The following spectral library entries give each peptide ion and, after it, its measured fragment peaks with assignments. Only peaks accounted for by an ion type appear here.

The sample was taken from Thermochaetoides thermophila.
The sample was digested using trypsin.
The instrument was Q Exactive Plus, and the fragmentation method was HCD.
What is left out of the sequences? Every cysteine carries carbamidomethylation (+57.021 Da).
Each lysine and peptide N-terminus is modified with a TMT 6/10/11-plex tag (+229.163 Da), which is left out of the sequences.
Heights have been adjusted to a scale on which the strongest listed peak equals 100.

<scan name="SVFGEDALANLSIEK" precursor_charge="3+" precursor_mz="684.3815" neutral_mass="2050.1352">
<mz>120.080 185.128 186.087 187.071 200.139 228.134 230.170 299.170 302.097 376.275 416.270 449.166 487.306 505.317 563.338 618.401 620.360 687.423 705.433 749.403 818.519 864.429 907.470 915.535 917.456 932.560 935.466 986.570 1003.597 1020.557 1048.549 1119.586 1233.629</mz>
<RelativeIntensity>8 3 6 3 5 4 12 5 6 30 10 4 4 61 18 37 9 4 84 10 12 56 3 4 3 16 100 5 8 3 25 15 9</RelativeIntensity>
<annotation>"immonium F" "internal AL" "internal AN" "internal GE" "internal NL-CO" "internal NL" "tag ion" "internal LAN" "internal GED" "y1" "b2" "internal FGED" "y2-H2O" "y2" "b3" "y3" "b4" "y4-H2O" "y4" "b5" "y5" "b6" "a7" "y6-NH3" "b7-H2O" "y6" "b7" "y7-NH3" "y7" "a8" "b8" "b9" "b10"</annotation>
</scan>
Confidence in the match: secure

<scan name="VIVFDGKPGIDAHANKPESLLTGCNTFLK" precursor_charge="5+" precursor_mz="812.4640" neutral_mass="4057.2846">
<mz>110.071 120.080 230.170 329.237 376.275 489.358 609.386 636.428 737.476 784.133 800.480 803.488 835.997 851.523 888.514 926.204 963.898 1016.587</mz>
<RelativeIntensity>19 22 47 14 100 100 26 70 30 25 69 36 27 18 11 22 30 16</RelativeIntensity>
<annotation>"immonium H" "immonium F" "tag ion" "b1" "y1" "y2" "b7 2+" "y3" "y4" "b16 3+" "b11 2+" "b5" "b12 2+" "y5" "b19 3+" "b20 3+" "b21 3+" "b23 3+"</annotation>
</scan>
Confidence in the match: secure